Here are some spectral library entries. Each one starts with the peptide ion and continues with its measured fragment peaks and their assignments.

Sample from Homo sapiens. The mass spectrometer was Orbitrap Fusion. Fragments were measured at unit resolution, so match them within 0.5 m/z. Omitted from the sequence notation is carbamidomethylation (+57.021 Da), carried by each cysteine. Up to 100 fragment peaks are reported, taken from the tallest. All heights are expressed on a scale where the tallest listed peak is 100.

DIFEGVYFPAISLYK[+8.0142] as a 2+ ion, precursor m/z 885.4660
155.1 11 y1
169.1 19
173.1 7
183.1 9
186.1 6
187.0 11
201.1 93 a2
202.1 15
217.1 7
228.4 8
229.1 59 b2
230.1 9
249.1 24
254.1 9
255.1 6
261.1 7
277.0 60
278.1 11
282.1 22
283.1 16
286.2 8
311.2 8
316.1 10
317.1 7
318.2 24 y2
320.2 12
331.1 11
334.1 53
335.1 10
351.1 24
352.1 7
358.2 9 b3-H2O
369.1 17
376.1 22 b3
377.2 7 b3 isotope
383.1 9
385.2 6
387.3 7
388.2 11
400.2 6 y7++
401.2 8
402.2 6
403.2 7
405.2 18
415.1 7
429.3 7
430.2 7
431.2 20 y3
433.2 14
449.2 11
454.3 6
464.2 10
475.3 8
477.2 7 a4
479.2 10
482.2 12
498.2 6
502.3 7
505.2 10 b4
514.2 8
517.2 8
518.3 51 y4
519.2 15 y4 isotope
532.2 7
534.2 8 a5
544.2 7 b5-H2O
548.2 9
562.2 17 b5
568.3 6
573.4 8
577.4 6
578.3 10
592.2 6
617.4 9
631.4 19 y5
632.3 7 y5 isotope
633.4 10 y11++ or a6
645.3 11
661.4 10 b6
662.3 6
679.3 7
702.4 7 y6
792.4 7
799.5 100 y7
800.5 45 y7 isotope
801.4 10
928.4 6 y8-H2O
946.5 53 y8
947.5 25 y8 isotope
948.4 11
1109.6 74 y9
1110.6 55 y9 isotope
1111.5 19
1208.6 9 y10
1209.6 12
1265.6 40 y11
1266.6 38 y11 isotope
1267.6 11
1394.7 12 y12
1395.7 11 y12 isotope
Probability: 99%

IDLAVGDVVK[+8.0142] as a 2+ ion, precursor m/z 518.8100
102.1 5
110.1 25
120.1 19
130.1 6
136.1 8
137.0 40 y1-H2O
143.1 5
155.1 40 y1
156.0 11
157.0 87
158.1 10
159.0 14
171.1 12
183.1 26
184.1 5
185.1 32
199.1 9
201.1 73 a2
202.1 11
215.1 6
217.1 6
223.2 9
228.5 7
229.1 100 b2
230.1 13
236.1 8 y2-H2O
251.1 9
253.1 11
254.1 38 y2
255.1 7
256.1 19
272.1 43
273.1 6
296.2 10
300.1 34
301.1 7
306.1 14
312.3 5
314.1 5 a3
324.1 38 b3-H2O
325.1 13
328.2 5
342.2 30 b3
343.1 54
344.1 9
346.1 5
353.3 27 y3
367.2 20
368.2 6
371.1 37
372.1 6
385.1 11 a4
396.1 5
397.2 7
399.2 14
409.2 8
413.2 8 b4
414.2 13
424.2 6
425.2 5
437.2 14
438.2 10
442.2 28
443.1 8
456.3 13
468.3 12 y4
470.3 8
510.3 6
513.3 7
514.2 6
525.3 67 y5
526.3 14 y5 isotope
527.2 7
541.3 5
555.3 12
556.2 6
571.2 11
572.2 5
584.3 7
592.9 6
601.3 13
607.4 7 y6-NH3
624.4 88 y6
625.3 36 y6 isotope
670.3 9
694.4 6
695.4 86 y7
696.4 33 y7 isotope
770.3 5
787.3 11
788.3 5
808.5 66 y8
809.5 28 y8 isotope
811.4 6
922.6 5
923.5 61 y9
924.5 34 y9 isotope
934.4 18
935.4 10
1047.5 8
Probability: 99%

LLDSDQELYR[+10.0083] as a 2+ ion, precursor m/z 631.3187
120.1 9
129.1 4
130.1 4
136.1 13 immonium Y
137.1 15
155.1 9
159.1 8
166.0 4
167.1 6 y1-H2O
169.1 6
175.0 4
183.1 7
185.1 25 y1
187.1 4
197.1 4
199.2 59 a2
200.2 11
201.1 44
202.0 8
203.0 4
217.1 5
223.1 5
226.1 8
227.1 17 b2
228.2 5
229.1 13
233.1 9
234.1 5
235.1 4
242.0 4
244.1 8
245.1 3
261.0 6
272.1 3
283.1 3
286.1 4
300.0 4
327.2 6
330.1 4 y2-H2O
334.1 3
342.2 6 b3
344.1 12
348.1 11 y2
349.2 4
353.1 13
371.2 3
373.3 4
381.1 4
408.2 4
418.2 4
429.1 4 b4
443.1 4
446.1 4
456.2 4
460.1 4
461.3 9 y3
482.2 7
492.4 3
500.3 6
517.6 5
518.2 5 y8++
567.1 4
570.3 5
571.3 5
575.2 5
590.3 12 y4
591.3 5 y4 isotope
613.2 6
688.3 3
699.3 6
700.3 6
701.3 7 y5-NH3
718.4 32 y5
719.5 11 y5 isotope
751.3 5
830.5 4
833.3 11 y6
834.3 5 y6 isotope
846.4 9
847.4 4
892.3 5
902.4 4 y7-H2O
917.4 4
918.5 3
919.4 5
920.4 41 y7
921.4 15 y7 isotope
1000.5 5
1017.4 7 y8-H2O
1018.3 5
1027.4 6
1032.4 9
1033.4 5
1034.4 8
1035.4 100 y8
1036.4 44 y8 isotope
1037.5 3
1124.5 9
1148.5 14 y9
1149.4 10 y9 isotope
Probability: 99%

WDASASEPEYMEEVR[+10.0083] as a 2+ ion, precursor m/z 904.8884
147.1 6
159.0 28
185.1 11 y1
191.1 14
216.1 7
219.1 8
226.1 6
227.1 5
230.1 4
233.1 27
243.1 4
261.1 13
278.1 9
284.2 12 y2
285.1 12
292.1 4
302.1 18 b2
303.1 5
310.2 20
311.2 6
315.1 4
316.1 6
327.2 7
328.2 9
339.2 7
341.1 4
356.1 7
358.2 4
361.2 4
373.2 7 b3
374.1 4
381.2 6
383.3 4
389.2 26
390.2 9
408.3 5
413.3 6 y3
415.2 6
424.2 5
425.2 14
426.2 7
437.2 9
440.2 4
442.2 5 b4-H2O
443.2 5
446.2 8
451.2 5
452.2 9
454.3 24
455.2 6
479.2 4
496.2 6
531.5 4
538.3 6
589.2 5
607.3 4
609.3 4
617.3 5
666.3 6
673.3 4 y5
729.3 7 b7-H2O
730.3 5
745.4 7
763.4 100
764.4 46
765.5 7
778.5 5
779.4 4
796.1 7
828.4 7
836.4 11 y6
837.4 7 y6 isotope
862.4 11
933.5 9
965.5 5 y7
1062.5 84 y8
1063.5 46 y8 isotope
1064.4 16
1145.6 19
1146.6 13
1147.6 5
1173.5 4 y9-H2O
1191.5 13 y9
1192.5 6 y9 isotope
1202.6 25
1203.6 19
1204.6 6
1278.5 29 y10
1279.5 23 y10 isotope
1280.5 9
1313.6 7
1314.6 5
1349.6 14 y11
1350.6 11 y11 isotope
1351.6 5
1436.6 10 y12
1437.6 11
1438.7 6
1507.7 7
1508.6 7
Probability: 99%

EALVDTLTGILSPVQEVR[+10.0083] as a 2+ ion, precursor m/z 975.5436
173.1 5 a2
183.1 6 b2-H2O
185.2 19 y1
201.1 28 b2
215.2 6
217.1 6
227.1 5
243.1 4
244.1 5
268.1 5
269.2 4
284.2 20 y2
285.1 5
296.1 7 b3-H2O
298.2 6
302.2 4
312.2 5
314.2 31 b3
315.2 7
316.2 9
326.2 4
328.2 7
367.2 5
382.3 5
383.3 5
385.2 6 a4
395.3 8 b4-H2O or y3-H2O
397.2 8
398.2 4
399.3 6
411.2 5
413.2 13 y3 or b4
415.2 4
417.2 4
429.3 5
454.3 6
470.3 4
482.2 5
496.3 4
498.3 4
500.3 4 a5
510.3 6 b5-H2O
512.3 7
513.3 4
514.3 4
528.3 4 b5
530.3 8
541.3 7 y4
553.3 5
593.3 6
611.4 12 b6-H2O
612.3 4
613.2 5
625.3 4
629.4 8 b6
643.4 4
701.4 6
719.4 6 y6-H2O
724.5 5 b7-H2O
737.5 40 y6
738.5 8 y6 isotope
806.4 4 y7-H2O
807.4 4
823.7 5
824.5 60 y7
825.5 21
864.5 4
882.5 4 b9-H2O
900.5 4 b9
937.5 69 y8
938.5 28 y8 isotope
984.6 3
995.6 3 b10-H2O
1050.6 24 y9
1051.6 9 y9 isotope
1106.8 5
1107.7 81 y10
1108.6 35 y10 isotope
1109.7 4
1164.7 4
1190.6 6 y11-H2O
1191.7 4
1206.6 4
1207.7 8
1208.7 100 y11
1209.7 43 y11 isotope
1210.7 4
1291.7 4
1292.7 4
1321.8 25 y12
1322.8 15 y12 isotope
1422.8 21 y13
1423.7 12 y13 isotope
1439.7 4
1519.7 6
1520.8 6
1537.8 40 y14
1538.8 25 y14 isotope
1636.8 7 y15
1637.8 4 y15 isotope
Probability: 99%

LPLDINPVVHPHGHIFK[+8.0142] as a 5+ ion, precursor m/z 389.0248
155.1 28 y1
166.0 20
167.1 13
169.1 27
171.2 5
183.1 44 a2
184.1 7
195.1 22
197.1 19
201.2 14
203.2 5
206.3 5
207.2 13
209.2 15
211.2 36 b2
212.1 8
217.2 6
220.1 13
223.1 8
229.2 7
233.1 6
235.1 28
237.2 26
243.2 6
251.1 9
254.1 7
262.8 6
269.7 5
277.1 22
278.3 8
281.8 11
284.1 9
292.2 6
296.2 9 a3
302.2 29 y2
303.3 5
305.3 7
306.2 9 b3-H2O
308.2 17
309.2 6
314.2 15
319.4 6
322.2 6
324.2 7 b3
325.2 5
326.2 100
327.2 25
332.1 6
336.2 13
340.2 6
343.2 10
354.2 11
360.2 7
364.2 6
365.1 5
373.9 20 y6++
383.1 7
401.2 11
405.3 6
411.2 18 a4
412.2 5
413.3 7
415.2 8 y3
417.4 24
422.4 17 y7++
426.1 6
427.2 6
429.2 18
430.2 6
431.4 17
433.3 10
439.3 64 b4
440.2 22 b4 isotope
441.3 5
445.2 7
455.2 5
456.3 5
471.3 5
474.0 6
481.9 7
490.9 9 y8++
514.3 9
524.4 16 a5
525.3 6
540.3 5
542.3 15
543.2 5
552.3 14 y4 or b5
553.3 8
592.3 5 y5-NH3
609.3 17 y5
610.3 7 y5 isotope
637.4 5
638.4 6
689.3 8
746.4 12 y6
747.4 7 y6 isotope
843.4 34 y7
844.4 17 y7 isotope
861.4 6
Probability: 99%